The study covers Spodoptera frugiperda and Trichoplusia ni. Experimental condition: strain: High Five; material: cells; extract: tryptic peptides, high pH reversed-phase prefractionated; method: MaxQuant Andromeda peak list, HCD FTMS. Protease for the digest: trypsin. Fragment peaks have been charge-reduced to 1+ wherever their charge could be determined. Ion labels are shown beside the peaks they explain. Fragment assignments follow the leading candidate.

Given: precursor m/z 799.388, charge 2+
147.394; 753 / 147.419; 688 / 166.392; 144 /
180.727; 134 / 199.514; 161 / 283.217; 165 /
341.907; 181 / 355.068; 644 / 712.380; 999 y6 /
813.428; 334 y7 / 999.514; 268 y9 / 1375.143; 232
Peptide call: QNNQNSVTPPNQTR (60%)